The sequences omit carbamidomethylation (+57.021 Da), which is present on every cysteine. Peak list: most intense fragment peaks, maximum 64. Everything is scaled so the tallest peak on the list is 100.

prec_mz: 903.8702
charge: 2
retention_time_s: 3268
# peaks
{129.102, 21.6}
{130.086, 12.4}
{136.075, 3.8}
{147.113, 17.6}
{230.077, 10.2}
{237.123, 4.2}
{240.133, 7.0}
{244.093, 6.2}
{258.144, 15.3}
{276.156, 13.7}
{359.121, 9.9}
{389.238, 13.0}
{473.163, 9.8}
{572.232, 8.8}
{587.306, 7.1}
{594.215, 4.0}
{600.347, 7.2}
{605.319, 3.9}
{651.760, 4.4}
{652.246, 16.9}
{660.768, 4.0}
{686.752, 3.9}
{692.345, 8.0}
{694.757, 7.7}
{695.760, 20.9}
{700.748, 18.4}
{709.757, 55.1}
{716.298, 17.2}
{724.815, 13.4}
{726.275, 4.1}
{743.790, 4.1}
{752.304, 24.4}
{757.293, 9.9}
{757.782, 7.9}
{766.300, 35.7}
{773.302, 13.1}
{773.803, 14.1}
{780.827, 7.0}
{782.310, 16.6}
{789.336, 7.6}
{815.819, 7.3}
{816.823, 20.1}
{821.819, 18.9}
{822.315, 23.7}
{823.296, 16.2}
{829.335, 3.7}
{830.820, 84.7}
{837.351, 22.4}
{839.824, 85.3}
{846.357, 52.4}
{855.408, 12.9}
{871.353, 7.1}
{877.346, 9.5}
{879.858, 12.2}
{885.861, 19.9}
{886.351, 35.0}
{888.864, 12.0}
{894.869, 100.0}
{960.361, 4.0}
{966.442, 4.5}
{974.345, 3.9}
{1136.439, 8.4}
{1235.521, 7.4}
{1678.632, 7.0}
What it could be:
1. DNENVVNEYSSELEK, carrying a calcium ion in place of two protons (+37.947 Da) at an undetermined site | probable
Protein: Fibrinogen beta chain (FGB, P02675)
Species: Homo sapiens
Precursor neutral mass: 1805.726 Da
Annotated peaks:
147.113,y1 +K
276.156,y2 +E
389.238,y3 +L
605.319,y5 +SE
692.345,y6 +S
855.408,y7 +Y
1136.439,y9 +NE[Cation:Ca]
1235.521,y10 +V
724.815,y12++ +NV
789.336,y13++ +E
846.357,y14++ +N
230.077,b2 +DN
359.121,b3 +E
473.163,b4 +N
572.232,b5 +V
129.102,y1-H2O
130.086,y1-NH3
258.144,y2-H2O
587.306,y5-H2O
716.298,y12-NH3++
780.827,y13-NH3++
837.351,y14-H2O++
894.869,precursor-H2O++
136.075,imm(Y)

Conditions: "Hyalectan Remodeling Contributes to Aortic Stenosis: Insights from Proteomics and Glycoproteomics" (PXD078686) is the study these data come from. Organism of origin: Homo sapiens. The digestion used trypsin. For these measurements the instrument was Q Exactive HF and fragmentation was done by HCD.